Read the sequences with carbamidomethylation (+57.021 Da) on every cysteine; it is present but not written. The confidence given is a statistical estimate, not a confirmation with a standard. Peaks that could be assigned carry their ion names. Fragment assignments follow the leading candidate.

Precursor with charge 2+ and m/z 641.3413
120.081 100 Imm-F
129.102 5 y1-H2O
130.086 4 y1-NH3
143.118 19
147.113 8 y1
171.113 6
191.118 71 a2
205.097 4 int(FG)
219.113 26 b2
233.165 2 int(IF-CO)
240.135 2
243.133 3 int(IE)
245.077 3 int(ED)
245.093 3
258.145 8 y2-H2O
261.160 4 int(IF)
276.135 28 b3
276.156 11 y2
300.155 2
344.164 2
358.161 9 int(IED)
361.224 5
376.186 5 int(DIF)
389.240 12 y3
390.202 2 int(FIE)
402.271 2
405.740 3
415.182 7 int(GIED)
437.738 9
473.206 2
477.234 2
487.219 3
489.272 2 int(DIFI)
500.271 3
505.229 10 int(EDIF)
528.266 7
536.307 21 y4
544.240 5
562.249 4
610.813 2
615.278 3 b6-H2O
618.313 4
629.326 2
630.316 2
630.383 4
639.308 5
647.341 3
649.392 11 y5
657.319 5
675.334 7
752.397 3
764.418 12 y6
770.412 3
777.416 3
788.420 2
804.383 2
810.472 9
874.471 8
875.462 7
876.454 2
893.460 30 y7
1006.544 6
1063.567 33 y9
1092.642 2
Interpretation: AFGIEDIFIEK
Conf.: firm
Competing matches: none in contention
PTMs: none | Formula: C61H92N12O18 | Mass error: +2.2 ppm | Intensity explained: 73% | Backbone bonds with an ion: 9 of 10 | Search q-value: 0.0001 | Protein match: Pyruvate carboxylase (GQ588_04750, A0A857DFD8) | Taxon: Dehalobacter restrictus | Observed mass: 1280.668 Da
Probable co-eluting peptide: LGEGTGAALMFPM(ox)VEAALK (3+), giving 171.113: b2, 300.155: b3, 402.271: y4, 630.383: y6, 657.319: b8, 777.416: y7, 874.471: y8

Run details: The sample material stems from Dehalobacter restrictus. Digestion: trypsin. Instrument = Orbitrap Exploris 480; fragmentation = HCD.